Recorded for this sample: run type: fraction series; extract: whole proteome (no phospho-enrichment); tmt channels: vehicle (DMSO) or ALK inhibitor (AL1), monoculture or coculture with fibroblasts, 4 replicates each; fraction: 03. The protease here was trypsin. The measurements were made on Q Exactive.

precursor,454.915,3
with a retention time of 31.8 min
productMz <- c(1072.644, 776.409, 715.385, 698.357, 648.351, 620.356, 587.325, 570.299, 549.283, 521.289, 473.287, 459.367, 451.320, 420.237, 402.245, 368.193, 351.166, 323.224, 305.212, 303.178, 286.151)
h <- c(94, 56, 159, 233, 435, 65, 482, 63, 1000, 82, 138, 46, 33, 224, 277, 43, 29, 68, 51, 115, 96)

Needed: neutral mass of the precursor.
The calculation (m/z − 1.00728) × 3 returns 1361.723 Da.

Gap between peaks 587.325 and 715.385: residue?
It works out to 128.060, which fits glutamine (Q) (residue mass 128.059).

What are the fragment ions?
303.178 y2, 402.245 y3, 473.287 y4, 587.325 y5, 715.385 y6, 420.237 b1, 549.283 b2, 648.351 b3, 776.409 b4, 286.151 y2-NH3, 570.299 y5-NH3, 698.357 y6-NH3, 521.289 a2, 620.356 a3, 305.212 tag ion

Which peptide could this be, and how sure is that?
(+304.21)-DEVQNAVQR, confident, 99%

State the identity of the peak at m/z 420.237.
The annotation at m/z 420.237 is b1, which stands for the first residue (D), charge 1+.

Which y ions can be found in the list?
y2, y3, y4, y5 and y6.

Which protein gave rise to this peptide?
Collagen alpha-3(VI) chain (COL6A3, P12111), residues 1293 to 1301.